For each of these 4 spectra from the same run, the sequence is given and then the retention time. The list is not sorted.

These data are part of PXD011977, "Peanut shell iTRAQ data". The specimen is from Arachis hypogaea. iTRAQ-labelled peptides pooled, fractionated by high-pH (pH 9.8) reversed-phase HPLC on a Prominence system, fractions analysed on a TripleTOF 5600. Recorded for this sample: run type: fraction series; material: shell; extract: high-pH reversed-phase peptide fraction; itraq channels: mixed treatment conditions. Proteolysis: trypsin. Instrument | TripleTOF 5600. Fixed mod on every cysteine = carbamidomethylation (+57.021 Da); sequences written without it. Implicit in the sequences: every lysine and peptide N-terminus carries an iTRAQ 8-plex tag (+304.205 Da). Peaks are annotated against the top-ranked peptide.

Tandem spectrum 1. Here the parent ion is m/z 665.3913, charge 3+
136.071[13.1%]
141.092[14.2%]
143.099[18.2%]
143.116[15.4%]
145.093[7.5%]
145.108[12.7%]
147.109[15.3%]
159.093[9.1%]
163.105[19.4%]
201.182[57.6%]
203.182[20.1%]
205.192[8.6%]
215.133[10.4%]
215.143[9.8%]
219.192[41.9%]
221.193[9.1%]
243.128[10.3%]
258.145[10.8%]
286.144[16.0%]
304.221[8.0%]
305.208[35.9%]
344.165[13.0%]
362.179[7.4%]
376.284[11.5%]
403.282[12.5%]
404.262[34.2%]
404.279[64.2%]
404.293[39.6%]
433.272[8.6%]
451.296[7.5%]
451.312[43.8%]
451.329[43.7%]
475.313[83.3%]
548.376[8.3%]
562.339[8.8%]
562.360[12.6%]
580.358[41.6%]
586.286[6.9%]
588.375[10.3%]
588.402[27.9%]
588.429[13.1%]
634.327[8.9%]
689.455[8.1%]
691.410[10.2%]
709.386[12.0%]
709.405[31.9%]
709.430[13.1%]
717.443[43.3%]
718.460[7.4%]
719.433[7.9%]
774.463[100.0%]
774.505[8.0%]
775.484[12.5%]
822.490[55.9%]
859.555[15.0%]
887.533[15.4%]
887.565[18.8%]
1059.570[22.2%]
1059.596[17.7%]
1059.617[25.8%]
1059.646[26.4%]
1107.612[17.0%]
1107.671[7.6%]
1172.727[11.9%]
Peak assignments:
376.284,a1
404.279,b1
451.312,y1
475.313,b2
580.358,y2
588.402,b3
709.405,y3
717.443,b4
774.463,b5
822.490,y4
1059.596,b8
1107.612,y7
Top candidate: VALEGIN[Deamidated]GILEEK
Confidence: near certain
Elution time: 34.7 minutes

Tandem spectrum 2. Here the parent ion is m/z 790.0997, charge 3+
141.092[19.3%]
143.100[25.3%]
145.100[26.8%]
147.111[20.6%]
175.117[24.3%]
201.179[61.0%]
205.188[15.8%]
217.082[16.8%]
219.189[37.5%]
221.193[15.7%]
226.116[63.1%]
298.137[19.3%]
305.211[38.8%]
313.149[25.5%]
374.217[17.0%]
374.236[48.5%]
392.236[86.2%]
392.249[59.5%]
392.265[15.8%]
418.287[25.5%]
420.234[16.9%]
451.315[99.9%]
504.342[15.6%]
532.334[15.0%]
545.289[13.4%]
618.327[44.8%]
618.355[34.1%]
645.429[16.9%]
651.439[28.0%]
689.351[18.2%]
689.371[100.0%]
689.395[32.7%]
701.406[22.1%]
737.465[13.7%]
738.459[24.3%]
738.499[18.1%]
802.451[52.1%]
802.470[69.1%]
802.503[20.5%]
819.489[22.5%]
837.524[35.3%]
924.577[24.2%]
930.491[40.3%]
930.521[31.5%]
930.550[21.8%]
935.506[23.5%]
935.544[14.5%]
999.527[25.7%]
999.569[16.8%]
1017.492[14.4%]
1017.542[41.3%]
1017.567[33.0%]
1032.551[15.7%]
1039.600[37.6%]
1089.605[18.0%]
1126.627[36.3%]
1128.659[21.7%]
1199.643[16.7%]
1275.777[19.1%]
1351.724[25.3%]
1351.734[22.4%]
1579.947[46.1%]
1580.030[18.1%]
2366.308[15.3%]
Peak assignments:
305.211,whole tag
313.149,internal QSP
392.249,b1
451.315,y1
651.439,y3
689.371,b4
738.459,y4
802.470,b5
837.524,y5
924.577,y6
930.521,b6
999.527,b7-H2O
1017.542,b7
1039.600,y7
1126.627,y8
1351.734,y10
Top candidate: SPEALQSPQSN[Deamidated]SVSSLK
Confidence: near certain
Elution time: 16.4 minutes

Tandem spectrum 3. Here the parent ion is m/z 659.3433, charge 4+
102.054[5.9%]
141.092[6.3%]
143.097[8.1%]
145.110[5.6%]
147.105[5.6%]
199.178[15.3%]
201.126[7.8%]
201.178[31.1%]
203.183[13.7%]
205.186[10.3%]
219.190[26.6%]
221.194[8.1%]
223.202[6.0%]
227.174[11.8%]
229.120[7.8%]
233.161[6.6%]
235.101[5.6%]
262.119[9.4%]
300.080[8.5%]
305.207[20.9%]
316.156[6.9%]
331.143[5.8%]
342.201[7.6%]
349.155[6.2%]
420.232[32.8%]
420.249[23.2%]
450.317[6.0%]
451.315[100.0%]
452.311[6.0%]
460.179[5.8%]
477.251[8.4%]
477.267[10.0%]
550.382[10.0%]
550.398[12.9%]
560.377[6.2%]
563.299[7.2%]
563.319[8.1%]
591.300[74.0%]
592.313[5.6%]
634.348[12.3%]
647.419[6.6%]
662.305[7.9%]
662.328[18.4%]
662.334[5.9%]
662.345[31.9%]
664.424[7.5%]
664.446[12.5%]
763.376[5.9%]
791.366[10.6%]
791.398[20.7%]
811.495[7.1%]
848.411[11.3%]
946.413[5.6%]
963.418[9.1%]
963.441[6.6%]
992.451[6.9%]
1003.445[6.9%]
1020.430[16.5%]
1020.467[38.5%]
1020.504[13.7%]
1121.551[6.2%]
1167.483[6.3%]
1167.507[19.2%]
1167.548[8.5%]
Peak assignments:
102.054,immonium E
199.178,internal LL-CO
227.174,internal LL
229.120,internal LD
262.119,internal FN
342.201,internal LLD
420.232,b1
451.315,y1
477.267,b2
550.382,y2
563.299,a3
591.300,b3
634.348,a4
662.345,b4
664.424,y3
791.398,b5
811.495,y4
848.411,b6
946.413,b7-NH3
963.441,b7
992.451,a8
1003.445,b8-NH3
1020.467,b8
1167.507,b9
Top candidate: DGNAEGN[Deamidated]GFLLLDSDFNVK
Confidence: near certain
Elution time: 48.8 minutes

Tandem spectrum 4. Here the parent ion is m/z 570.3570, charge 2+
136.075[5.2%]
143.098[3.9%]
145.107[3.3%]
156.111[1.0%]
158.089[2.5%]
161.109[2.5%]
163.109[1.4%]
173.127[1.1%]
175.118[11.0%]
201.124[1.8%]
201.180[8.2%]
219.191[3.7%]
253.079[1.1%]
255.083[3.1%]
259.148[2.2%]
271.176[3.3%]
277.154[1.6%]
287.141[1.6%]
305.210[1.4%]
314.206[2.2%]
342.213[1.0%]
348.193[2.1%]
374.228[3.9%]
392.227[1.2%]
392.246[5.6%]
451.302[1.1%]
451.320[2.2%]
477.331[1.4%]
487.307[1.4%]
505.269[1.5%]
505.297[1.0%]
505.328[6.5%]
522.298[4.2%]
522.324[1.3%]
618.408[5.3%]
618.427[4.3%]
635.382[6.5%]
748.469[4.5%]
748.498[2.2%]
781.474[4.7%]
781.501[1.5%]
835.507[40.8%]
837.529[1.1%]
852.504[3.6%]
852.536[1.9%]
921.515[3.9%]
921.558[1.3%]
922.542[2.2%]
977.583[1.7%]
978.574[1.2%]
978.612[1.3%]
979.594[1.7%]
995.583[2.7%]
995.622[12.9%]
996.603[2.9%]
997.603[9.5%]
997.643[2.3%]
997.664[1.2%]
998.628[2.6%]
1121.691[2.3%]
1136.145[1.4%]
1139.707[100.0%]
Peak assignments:
136.075,immonium Y
158.089,y1-NH3
175.118,y1
271.176,y2-NH3
305.210,whole tag
342.213,y3-NH3
392.246,b1
477.331,a2
487.307,b2-H2O
505.269,y4-NH3
505.328,b2
522.298,y4
618.408,b3
635.382,y5
748.469,y6
781.474,b4
852.504,b5
1139.707,p
Top candidate: SIIYALR
Confidence: near certain
Elution time: 26.8 minutes